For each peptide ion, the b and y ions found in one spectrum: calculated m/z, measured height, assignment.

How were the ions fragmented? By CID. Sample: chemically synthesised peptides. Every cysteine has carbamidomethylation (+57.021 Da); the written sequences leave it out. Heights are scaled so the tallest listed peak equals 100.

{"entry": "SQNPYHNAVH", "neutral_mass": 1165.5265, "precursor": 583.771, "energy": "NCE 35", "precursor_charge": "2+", "mz": [216.10, 255.15, 326.18, 330.14, 364.16, 370.68, 419.20, 421.18, 427.19, 440.23, 456.70, 476.23, 506.24, 540.25, 577.28, 590.26, 727.32, 740.35, 837.40, 841.36, 912.40, 951.44, 1011.46], "y": [31, 5, 4, 9, 1, 3, 11, 1, 1, 14, 2, 60, 3, 4, 12, 1, 13, 7, 83, 4, 9, 28, 100], "ion": ["b2", "y2", "y3", "b3", "b6^2", "y6^2", "y7^2", "b7^2", "b4", "y4", "b8^2", "y8^2", "b9^2", "y9^2", "y5", "b5", "b6", "y6", "y7", "b7", "b8", "y8", "b9"]}

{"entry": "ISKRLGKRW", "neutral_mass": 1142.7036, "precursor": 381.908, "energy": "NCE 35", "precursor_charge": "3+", "mz": [181.10, 201.12, 205.10, 243.16, 273.66, 299.71, 328.22, 329.22, 330.20, 361.20, 392.26, 408.25, 470.31, 472.30, 485.32, 489.29, 515.82, 546.31, 598.40, 655.42, 659.40, 783.52, 815.50], "y": [1, 2, 1, 1, 1, 1, 1, 1, 1, 6, 1, 2, 2, 26, 1, 1, 100, 1, 1, 1, 1, 1, 1], "ion": ["y2^2", "b2", "y1", "b4^2", "y4^2", "b5^2", "b6^2", "b3", "y5^2", "y2", "b7^2", "y6^2", "b8^2", "y7^2", "b4", "y3", "y8^2", "y4", "b5", "b6", "y5", "b7", "y6"]}

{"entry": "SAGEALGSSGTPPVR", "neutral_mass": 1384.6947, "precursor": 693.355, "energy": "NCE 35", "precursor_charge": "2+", "mz": [216.10, 274.19, 345.14, 357.20, 371.24, 400.72, 416.18, 429.23, 468.29, 485.77, 521.29, 529.26, 569.34, 585.81, 586.28, 614.32, 626.36, 673.32, 713.39, 760.35, 800.43, 817.37, 857.45, 918.42, 970.53, 1015.47, 1041.57, 1112.52, 1170.61, 1211.59, 1227.63], "y": [1, 1, 2, 1, 3, 1, 3, 1, 100, 1, 1, 12, 8, 1, 4, 4, 15, 5, 12, 6, 12, 3, 44, 46, 12, 1, 6, 1, 1, 5, 1], "ion": ["b3", "y2", "b4", "y7^2", "y3", "y8^2", "b5", "y9^2", "y4", "y10^2", "y11^2", "b6", "y5", "y12^2", "b7", "y13^2", "y6", "b8", "y7", "b9", "y8", "b10", "y9", "b11", "y10", "b12", "y11", "b13", "y12", "b14", "y13"]}

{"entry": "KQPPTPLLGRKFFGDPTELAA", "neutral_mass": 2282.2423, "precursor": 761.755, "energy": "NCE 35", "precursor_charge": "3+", "mz": [257.16, 274.18, 325.19, 354.21, 381.73, 403.22, 438.27, 451.27, 466.78, 504.27, 544.83, 552.31, 598.30, 601.32, 608.88, 676.35, 704.86, 755.95, 784.46, 841.97, 866.48, 875.53, 890.50, 917.00, 920.44, 932.56, 941.02, 965.53, 1005.54, 1014.05, 1062.09, 1067.50, 1078.08, 1088.66, 1097.60, 1195.60, 1351.70, 1363.82, 1408.72, 1521.81, 1682.94], "y": [2, 1, 1, 1, 1, 1, 1, 1, 1, 1, 1, 1, 1, 11, 1, 2, 1, 1, 1, 25, 1, 1, 1, 1, 1, 1, 1, 4, 5, 100, 1, 1, 9, 1, 1, 1, 1, 1, 1, 1, 1], "ion": ["b2", "y3", "b6^2", "b3", "b7^2", "y4", "b8^2", "b4", "b9^2", "y5", "b10^2", "b5", "y11^2", "y6", "b11^2", "y12^2", "y13^2", "b13^2", "b14^2", "b15^2", "y16^2", "b8", "b16^2", "y17^2", "y9", "b9", "b17^2", "y18^2", "b18^2", "y19^2", "b19^2", "y10", "y20^2", "b10", "b20^2", "y11", "y12", "b12", "y13", "y14", "b15"]}

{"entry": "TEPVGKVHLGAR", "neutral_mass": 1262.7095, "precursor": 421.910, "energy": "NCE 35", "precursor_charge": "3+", "mz": [152.09, 175.12, 208.63, 231.10, 246.16, 277.16, 303.18, 306.67, 326.70, 328.15, 390.75, 416.26, 427.22, 468.79, 481.28, 509.79, 517.32, 545.31, 553.32, 581.84, 612.34, 652.39, 711.40, 780.48, 837.51, 848.46], "y": [1, 1, 1, 21, 1, 1, 1, 1, 1, 1, 1, 4, 1, 2, 1, 1, 100, 1, 1, 1, 1, 1, 1, 1, 1, 1], "ion": ["y3^2", "y1", "y4^2", "b2", "y2", "y5^2", "y3", "b6^2", "y6^2", "b3", "y7^2", "y4", "b4", "y9^2", "b9^2", "b10^2", "y10^2", "b11^2", "y5", "y11^2", "b6", "y6", "b7", "y7", "y8", "b8"]}

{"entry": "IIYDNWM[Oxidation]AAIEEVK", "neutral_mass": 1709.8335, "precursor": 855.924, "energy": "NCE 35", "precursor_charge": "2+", "mz": [246.18, 375.22, 380.22, 390.24, 504.27, 505.27, 603.79, 617.35, 619.31, 661.31, 688.39, 742.84, 759.42, 799.38, 805.39, 906.46, 952.42, 1023.46, 1092.54, 1094.50, 1206.58, 1207.58, 1321.61, 1336.62, 1465.67, 1484.67, 1564.74, 1597.76], "y": [2, 6, 1, 3, 37, 9, 3, 25, 5, 1, 17, 100, 25, 5, 7, 28, 6, 7, 21, 12, 16, 25, 26, 8, 5, 29, 8, 1], "ion": ["y2", "y3", "y7^2", "b3", "y4", "b4", "y10^2", "y5", "b5", "y11^2", "y6", "y12^2", "y7", "y13^2", "b6", "y8", "b7", "b8", "y9", "b9", "y10", "b10", "y11", "b11", "b12", "y12", "b13", "y13"]}

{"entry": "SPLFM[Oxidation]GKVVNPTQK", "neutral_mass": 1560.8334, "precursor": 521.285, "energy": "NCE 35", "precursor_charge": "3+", "mz": [147.11, 185.09, 188.61, 237.14, 275.17, 294.16, 298.18, 343.70, 376.22, 389.20, 393.23, 438.74, 445.24, 457.28, 473.27, 485.79, 488.27, 545.29, 559.31, 587.31, 592.28, 593.82, 632.84, 644.34, 649.30, 686.38, 689.38, 708.37, 737.91, 777.40, 785.45, 876.46, 913.55, 970.57, 975.53, 1089.58, 1186.63], "y": [1, 6, 1, 1, 1, 2, 7, 1, 1, 3, 2, 10, 4, 2, 16, 12, 9, 3, 18, 20, 4, 1, 88, 1, 1, 10, 100, 3, 7, 4, 4, 6, 1, 1, 2, 1, 1], "ion": ["y1", "b2", "y3^2", "y4^2", "y2", "y5^2", "b3", "y6^2", "y3", "b7^2", "y7^2", "b8^2", "b4", "y8^2", "y4", "y9^2", "b9^2", "b10^2", "y10^2", "y5", "b5", "b11^2", "y11^2", "b12^2", "b6", "y6", "y12^2", "b13^2", "y13^2", "b7", "y7", "b8", "y8", "y9", "b9", "b10", "b11"]}

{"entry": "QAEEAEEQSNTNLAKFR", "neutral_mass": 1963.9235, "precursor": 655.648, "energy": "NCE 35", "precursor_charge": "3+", "mz": [200.10, 225.64, 261.16, 317.71, 322.19, 329.15, 374.73, 425.25, 450.28, 458.19, 482.27, 521.32, 525.79, 529.23, 589.82, 634.40, 654.34, 658.27, 718.86, 748.45, 754.38, 787.31, 818.90, 849.49, 883.42, 915.37, 963.54, 1050.57, 1116.44, 1436.71], "y": [4, 1, 2, 1, 7, 1, 2, 3, 4, 2, 6, 11, 21, 1, 21, 5, 1, 1, 68, 2, 68, 1, 25, 1, 100, 1, 2, 3, 1, 1], "ion": ["b2", "y3^2", "y4^2", "y5^2", "y2", "b3", "y6^2", "y7^2", "y3", "b4", "y8^2", "y4", "y9^2", "b5", "y10^2", "y5", "y11^2", "b6", "y12^2", "y6", "y13^2", "b7", "y14^2", "y7", "y15^2", "b8", "y8", "y9", "b10", "y12"]}

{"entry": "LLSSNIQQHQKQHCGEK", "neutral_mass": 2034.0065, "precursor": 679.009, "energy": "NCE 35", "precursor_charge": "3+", "mz": [227.18, 247.11, 276.16, 314.21, 333.18, 401.24, 443.71, 493.21, 507.74, 511.27, 515.28, 575.30, 576.27, 628.37, 630.27, 639.35, 640.30, 703.38, 704.33, 756.43, 758.33, 760.87, 771.91, 817.89, 861.41, 880.44, 884.48, 886.42, 904.93, 944.96, 961.47, 1014.48, 1021.54, 1149.60, 1151.54, 1279.60, 1407.65], "y": [2, 1, 1, 1, 1, 1, 1, 1, 1, 1, 1, 1, 2, 1, 7, 2, 2, 1, 3, 1, 2, 5, 1, 3, 11, 1, 1, 1, 100, 4, 5, 1, 1, 1, 1, 1, 1], "ion": ["b2", "y4^2", "y2", "b3", "y3", "b4", "y7^2", "y4", "y8^2", "b9^2", "b5", "b10^2", "y9^2", "b6", "y5", "b11^2", "y10^2", "b12^2", "y11^2", "b7", "y6", "y12^2", "b13^2", "y13^2", "y14^2", "b15^2", "b8", "y7", "y15^2", "b16^2", "y16^2", "y8", "b9", "b10", "y9", "y10", "y11"]}

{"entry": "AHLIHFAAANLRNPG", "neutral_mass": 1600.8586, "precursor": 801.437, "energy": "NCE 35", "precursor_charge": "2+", "mz": [287.14, 322.19, 371.20, 431.24, 435.27, 442.24, 443.24, 556.32, 572.33, 580.32, 584.30, 640.85, 658.37, 670.36, 697.39, 715.39, 719.40, 741.40, 763.92, 765.92, 790.44, 812.44, 861.47, 883.47, 932.51, 1030.54, 1046.55, 1159.64, 1167.60, 1280.69, 1315.74, 1393.77, 1429.78, 1530.83], "y": [2, 51, 1, 3, 20, 1, 13, 13, 24, 4, 12, 7, 25, 28, 26, 100, 44, 33, 40, 21, 21, 38, 22, 62, 15, 64, 9, 10, 88, 30, 6, 16, 3, 1], "ion": ["y3", "b3", "y7^2", "b8^2", "b4", "y9^2", "y4", "y5", "b5", "b11^2", "y11^2", "y12^2", "b12^2", "y6", "y13^2", "b13^2", "b6", "y7", "b14^2", "y14^2", "b7", "y8", "b8", "y9", "b9", "y10", "b10", "b11", "y11", "y12", "b12", "y13", "b13", "y14"]}

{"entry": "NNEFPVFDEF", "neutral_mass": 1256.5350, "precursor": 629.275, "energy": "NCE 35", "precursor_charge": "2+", "mz": [229.09, 295.13, 358.14, 410.16, 505.20, 557.22, 602.26, 656.29, 701.33, 753.35, 848.39, 900.41, 963.42, 1029.46, 1092.46, 1143.50], "y": [4, 3, 8, 26, 67, 36, 4, 3, 42, 100, 58, 5, 10, 1, 25, 1], "ion": ["b2", "y2", "b3", "y3", "b4", "y4", "b5", "y5", "b6", "y6", "b7", "y7", "b8", "y8", "b9", "y9"]}